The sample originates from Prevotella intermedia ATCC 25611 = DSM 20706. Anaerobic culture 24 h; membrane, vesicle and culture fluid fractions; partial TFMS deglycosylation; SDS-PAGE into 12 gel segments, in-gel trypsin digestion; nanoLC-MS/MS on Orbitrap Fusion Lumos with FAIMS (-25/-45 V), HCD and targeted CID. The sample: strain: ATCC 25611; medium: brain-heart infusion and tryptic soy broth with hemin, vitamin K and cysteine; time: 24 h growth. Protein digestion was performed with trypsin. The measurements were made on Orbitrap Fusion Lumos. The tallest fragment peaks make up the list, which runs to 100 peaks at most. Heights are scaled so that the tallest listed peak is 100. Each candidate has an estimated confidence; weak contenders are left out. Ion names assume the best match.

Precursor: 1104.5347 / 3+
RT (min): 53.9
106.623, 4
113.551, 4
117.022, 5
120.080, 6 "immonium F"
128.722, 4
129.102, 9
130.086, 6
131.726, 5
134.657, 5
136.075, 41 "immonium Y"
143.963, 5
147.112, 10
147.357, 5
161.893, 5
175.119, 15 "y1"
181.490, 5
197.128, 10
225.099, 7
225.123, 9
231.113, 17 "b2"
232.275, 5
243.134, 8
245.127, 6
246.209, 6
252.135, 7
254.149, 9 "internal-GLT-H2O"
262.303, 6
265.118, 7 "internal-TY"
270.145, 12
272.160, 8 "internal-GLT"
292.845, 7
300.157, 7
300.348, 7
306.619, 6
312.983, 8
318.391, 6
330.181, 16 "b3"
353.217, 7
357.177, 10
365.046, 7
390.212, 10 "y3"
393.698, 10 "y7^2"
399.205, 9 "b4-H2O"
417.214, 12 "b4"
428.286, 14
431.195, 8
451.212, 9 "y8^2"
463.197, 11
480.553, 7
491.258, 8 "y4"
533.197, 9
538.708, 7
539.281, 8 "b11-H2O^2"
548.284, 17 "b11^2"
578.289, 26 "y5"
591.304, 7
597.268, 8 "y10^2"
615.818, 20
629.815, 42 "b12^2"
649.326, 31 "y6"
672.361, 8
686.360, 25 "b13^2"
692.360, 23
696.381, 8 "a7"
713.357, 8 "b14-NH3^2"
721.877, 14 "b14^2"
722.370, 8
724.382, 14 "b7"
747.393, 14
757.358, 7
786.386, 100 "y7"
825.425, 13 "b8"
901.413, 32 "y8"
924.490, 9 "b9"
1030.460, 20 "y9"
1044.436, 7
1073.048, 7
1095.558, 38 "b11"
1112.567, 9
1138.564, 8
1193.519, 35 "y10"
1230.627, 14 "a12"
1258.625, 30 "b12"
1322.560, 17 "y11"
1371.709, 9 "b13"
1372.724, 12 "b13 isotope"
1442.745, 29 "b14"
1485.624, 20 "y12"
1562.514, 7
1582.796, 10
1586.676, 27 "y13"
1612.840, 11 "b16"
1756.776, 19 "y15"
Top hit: [Delta:H(2)C(2)]-FGVSLGHTVGNYLALGLTYEYEDHASTNTR [80%]
Precursor neutral mass: 3310.582 Da